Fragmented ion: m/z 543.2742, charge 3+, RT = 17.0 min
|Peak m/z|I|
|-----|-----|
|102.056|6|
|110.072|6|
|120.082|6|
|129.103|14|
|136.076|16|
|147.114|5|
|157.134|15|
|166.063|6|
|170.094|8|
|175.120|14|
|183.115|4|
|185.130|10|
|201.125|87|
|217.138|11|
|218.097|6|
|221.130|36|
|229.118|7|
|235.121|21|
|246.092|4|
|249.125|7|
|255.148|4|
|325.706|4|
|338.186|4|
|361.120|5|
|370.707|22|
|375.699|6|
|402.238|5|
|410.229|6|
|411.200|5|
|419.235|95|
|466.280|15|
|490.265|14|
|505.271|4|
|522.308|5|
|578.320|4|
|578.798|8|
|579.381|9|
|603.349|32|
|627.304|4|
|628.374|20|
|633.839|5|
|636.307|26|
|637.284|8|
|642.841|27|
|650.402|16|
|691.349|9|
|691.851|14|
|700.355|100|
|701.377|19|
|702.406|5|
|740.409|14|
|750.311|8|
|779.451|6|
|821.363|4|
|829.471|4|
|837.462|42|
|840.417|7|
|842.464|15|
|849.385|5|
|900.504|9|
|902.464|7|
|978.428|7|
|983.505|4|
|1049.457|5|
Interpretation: DIDERGYEAIYRK (0.99)
PTMs: none
Chemical formula: C71H110N20O24
Theoretical neutral mass: 1626.8002 Da
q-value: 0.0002
Organism: Acididesulfobacillus acetoxydans
Measured neutral mass: 1626.801 Da
Matched peaks: {"147.114": "y1", "466.280": "y3", "650.402": "y5", "325.706": "y5²⁺", "779.451": "y6", "578.320": "y9²⁺", "642.841": "y10²⁺", "700.355": "y11²⁺", "229.118": "b2", "849.385": "b7", "978.428": "b8", "1049.457": "b9", "129.103": "y1-H2O", "633.839": "y10-H2O²⁺", "691.349": "y11-H2O²⁺", "691.851": "y11-NH3²⁺", "201.125": "a2", "102.056": "Imm-E", "136.076": "Imm-Y"}
Likely also present: TFPHLVTDR, 2+, precursor 543.30. Ions: y1 175.120, b2 249.125, y4 490.265, y5 603.349, y6 740.409, y7 837.462

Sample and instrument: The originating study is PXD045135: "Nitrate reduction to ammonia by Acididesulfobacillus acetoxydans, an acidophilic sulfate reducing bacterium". Organism(s): Acididesulfobacillus acetoxydans. Sample conditions: strain: DSM 29876; material: cells; medium: anoxic basal medium with glycerol and yeast extract; time: mid-exponential phase; treatment: nitrate as electron acceptor (20 mM nitrate). Proteolytic enzyme: trypsin. Spectra were recorded on Orbitrap Exploris 480 using HCD fragmentation.